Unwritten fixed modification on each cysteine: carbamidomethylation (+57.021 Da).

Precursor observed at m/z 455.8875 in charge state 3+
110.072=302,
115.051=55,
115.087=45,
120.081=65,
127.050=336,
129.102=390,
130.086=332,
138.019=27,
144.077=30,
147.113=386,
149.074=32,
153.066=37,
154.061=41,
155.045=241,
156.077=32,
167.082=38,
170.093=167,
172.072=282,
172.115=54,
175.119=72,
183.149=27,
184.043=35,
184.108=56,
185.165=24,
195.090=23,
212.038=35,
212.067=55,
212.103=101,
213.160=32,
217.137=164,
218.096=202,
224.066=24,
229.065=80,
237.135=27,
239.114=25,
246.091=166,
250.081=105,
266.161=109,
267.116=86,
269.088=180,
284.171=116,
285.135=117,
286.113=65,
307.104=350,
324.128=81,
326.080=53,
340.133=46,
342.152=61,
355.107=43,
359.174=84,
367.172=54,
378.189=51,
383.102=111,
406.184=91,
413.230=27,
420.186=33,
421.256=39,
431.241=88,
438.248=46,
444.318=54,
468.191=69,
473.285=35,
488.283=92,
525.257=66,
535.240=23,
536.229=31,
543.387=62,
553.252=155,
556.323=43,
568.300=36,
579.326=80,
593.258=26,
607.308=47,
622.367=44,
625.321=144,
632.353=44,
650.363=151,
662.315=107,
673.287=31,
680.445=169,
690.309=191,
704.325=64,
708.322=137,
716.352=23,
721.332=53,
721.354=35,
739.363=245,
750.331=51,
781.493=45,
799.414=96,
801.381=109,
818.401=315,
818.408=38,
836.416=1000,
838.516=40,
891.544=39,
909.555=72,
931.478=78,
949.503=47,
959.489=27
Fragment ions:
147.113 y1
284.171 y2
431.241 y3
568.300 y4
625.321 y5
739.363 y6
836.416 y7
949.503 y8
172.072 b2
286.113 b3
129.102 y1-H2O
130.086 y1-NH3
266.161 y2-H2O
413.230 y3-H2O
154.061 b2-H2O
155.045 b2-NH3
269.088 b3-NH3
144.077 a2
359.174 int NMI
406.184 int PNGH
553.252 int PNGHF
690.309 int PNGHFH
110.072 immonium H
120.081 immonium F
First choice: GNNMIPNGHFHK
Posterior probability: 0.99
Also possible: none close
Calculated monoisotopic mass: 1364.6408 Da; Backbone bonds with an ion: 10 of 11; Observed mass: 1364.641 Da

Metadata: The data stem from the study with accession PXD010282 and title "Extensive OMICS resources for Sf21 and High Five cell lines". The study covers Spodoptera frugiperda and Trichoplusia ni. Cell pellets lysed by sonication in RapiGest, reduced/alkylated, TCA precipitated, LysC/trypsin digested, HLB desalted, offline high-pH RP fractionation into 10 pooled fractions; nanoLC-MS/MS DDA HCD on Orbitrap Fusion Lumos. Conditions of this sample: strain: Sf21; material: cells; extract: tryptic peptides, high pH reversed-phase prefractionated; method: MaxQuant Andromeda peak list, HCD FTMS. Peptides were produced with trypsin as the protease. Charge deconvolution was applied to those fragments whose charge was readable.